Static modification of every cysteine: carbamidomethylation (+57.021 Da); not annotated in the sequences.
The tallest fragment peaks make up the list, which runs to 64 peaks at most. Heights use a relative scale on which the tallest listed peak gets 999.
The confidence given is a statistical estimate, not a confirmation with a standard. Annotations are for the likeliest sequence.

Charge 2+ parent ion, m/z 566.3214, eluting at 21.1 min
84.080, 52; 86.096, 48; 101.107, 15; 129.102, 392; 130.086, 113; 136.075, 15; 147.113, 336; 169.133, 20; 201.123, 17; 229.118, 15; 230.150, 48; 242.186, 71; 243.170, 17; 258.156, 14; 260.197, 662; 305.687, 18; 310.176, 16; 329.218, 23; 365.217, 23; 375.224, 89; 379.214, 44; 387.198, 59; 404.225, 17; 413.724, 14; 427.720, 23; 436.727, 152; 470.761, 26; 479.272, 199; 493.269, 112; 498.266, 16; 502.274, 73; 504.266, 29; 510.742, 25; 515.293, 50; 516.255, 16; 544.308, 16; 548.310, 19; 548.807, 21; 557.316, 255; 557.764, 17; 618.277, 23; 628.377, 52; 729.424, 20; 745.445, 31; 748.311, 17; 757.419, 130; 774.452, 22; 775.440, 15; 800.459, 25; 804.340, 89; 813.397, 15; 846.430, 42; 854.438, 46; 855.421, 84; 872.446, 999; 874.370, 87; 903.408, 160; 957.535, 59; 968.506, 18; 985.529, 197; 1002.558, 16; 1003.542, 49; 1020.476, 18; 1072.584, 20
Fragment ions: 147.113 is y1 +K; 260.197 is y2 +L; 375.224 is y3 +D; 504.266 is y4 +E; 745.445 is y6 +KL; 258.156 is b2 +RT; 387.198 is b3 +E; 515.293 is b4 +K; 628.377 is b5 +L; 757.419 is b6 +E; 379.214 is b6(2+); 872.446 is b7 +D; 436.727 is b7(2+); 985.529 is b8 +L; 493.269 is b8(2+); 129.102 is y1-H2O; 130.086 is y1-NH3; 242.186 is y2-H2O; 243.170 is y2-NH3; 498.266 is b4-NH3; 305.687 is b5-H2O(2+); 854.438 is b7-H2O; 855.421 is b7-NH3; 427.720 is b7-H2O(2+); 968.506 is b8-NH3; 729.424 is a6; 957.535 is a8; 557.316 is p-H2O(2+); 201.123 is internal DL-CO; 229.118 is internal DL; 84.080 is Imm-K-NH3; 86.096 is Imm-L/I; 101.107 is Imm-K
Rank 1: RTEKLEDLK
Match probability: 99%
PTMs: none; Chemical formula: C48H86N14O17; Backbone bonds with an ion: 7 of 8; Residues the ladder does not order: R1-T2

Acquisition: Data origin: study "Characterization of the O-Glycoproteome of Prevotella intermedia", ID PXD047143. The sample comes from Prevotella intermedia ATCC 25611 = DSM 20706. Sample conditions: strain: ATCC 25611. Proteins were cut into peptides with trypsin. Acquired on Orbitrap Fusion Lumos.